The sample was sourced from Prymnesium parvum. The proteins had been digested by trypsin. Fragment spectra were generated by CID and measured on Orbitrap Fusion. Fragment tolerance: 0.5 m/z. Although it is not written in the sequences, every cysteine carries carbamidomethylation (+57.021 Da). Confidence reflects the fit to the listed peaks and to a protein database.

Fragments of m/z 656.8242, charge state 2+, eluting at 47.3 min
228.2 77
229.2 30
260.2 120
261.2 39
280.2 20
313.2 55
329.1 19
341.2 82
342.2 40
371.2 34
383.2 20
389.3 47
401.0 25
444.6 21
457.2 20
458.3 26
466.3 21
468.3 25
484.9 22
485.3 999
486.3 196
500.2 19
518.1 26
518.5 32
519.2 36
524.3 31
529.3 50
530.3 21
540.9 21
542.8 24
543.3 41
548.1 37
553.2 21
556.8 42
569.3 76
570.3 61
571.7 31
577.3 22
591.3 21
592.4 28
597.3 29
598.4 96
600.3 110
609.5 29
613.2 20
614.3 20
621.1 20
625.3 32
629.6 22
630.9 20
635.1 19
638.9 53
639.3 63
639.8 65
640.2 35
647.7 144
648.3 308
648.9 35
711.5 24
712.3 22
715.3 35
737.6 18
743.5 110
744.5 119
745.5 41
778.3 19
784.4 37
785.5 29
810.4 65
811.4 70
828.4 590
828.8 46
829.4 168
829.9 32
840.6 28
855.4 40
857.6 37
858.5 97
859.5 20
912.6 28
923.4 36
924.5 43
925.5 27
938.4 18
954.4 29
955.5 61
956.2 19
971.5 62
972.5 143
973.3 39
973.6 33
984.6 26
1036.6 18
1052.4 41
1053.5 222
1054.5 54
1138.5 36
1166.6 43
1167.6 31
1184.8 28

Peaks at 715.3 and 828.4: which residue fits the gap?
The residue matching the gap of 113.1 is leucine or isoleucine (L/I), residue mass 113.1.

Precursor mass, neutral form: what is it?
First m/z − 1.00728, then × 2: 1311.634 Da.

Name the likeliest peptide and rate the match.
AEQEAEGIPNVR, very high

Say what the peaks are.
[(485.3, "y4"), (598.4, "y5"), (784.4, "y7"), (984.6, "y9"), (329.1, "b3"), (458.3, "b4"), (529.3, "b5"), (715.3, "b7"), (828.4, "b8"), (1138.5, "b11"), (371.2, "y3-17"), (468.3, "y4-17"), (810.4, "b8-18"), (811.4, "b8-17"), (648.3, "parent-18^2"), (486.3, "y4 M+1"), (530.3, "b5 M+1")]